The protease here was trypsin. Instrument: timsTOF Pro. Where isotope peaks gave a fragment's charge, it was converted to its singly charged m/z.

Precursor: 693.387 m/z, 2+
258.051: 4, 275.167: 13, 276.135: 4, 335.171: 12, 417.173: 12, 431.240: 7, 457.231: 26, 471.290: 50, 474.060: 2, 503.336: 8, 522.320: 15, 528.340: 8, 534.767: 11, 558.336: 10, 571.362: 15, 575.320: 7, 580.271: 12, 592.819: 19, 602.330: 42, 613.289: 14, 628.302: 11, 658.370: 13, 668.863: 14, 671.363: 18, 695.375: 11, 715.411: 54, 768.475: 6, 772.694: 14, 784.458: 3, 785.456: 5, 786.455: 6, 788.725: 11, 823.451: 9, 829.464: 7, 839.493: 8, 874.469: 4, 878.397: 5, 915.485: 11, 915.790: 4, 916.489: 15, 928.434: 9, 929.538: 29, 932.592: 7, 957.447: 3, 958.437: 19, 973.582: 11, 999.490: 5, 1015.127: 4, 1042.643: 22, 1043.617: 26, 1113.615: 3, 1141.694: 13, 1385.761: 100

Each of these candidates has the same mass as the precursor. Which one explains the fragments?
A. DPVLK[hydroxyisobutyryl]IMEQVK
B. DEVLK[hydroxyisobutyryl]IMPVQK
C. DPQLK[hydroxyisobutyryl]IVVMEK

Candidate B.

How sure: 90%
Explained peaks: 275.167 (y_2), 457.231 (b_4), 471.290 (y_4), 571.362 (y_9^2), 602.330 (y_5), 671.363 (b_5), 715.411 (y_6), 784.458 (b_6), 915.485 (b_7), 929.538 (y_7), 1042.643 (y_8), 1141.694 (y_9), 1385.761 (prec)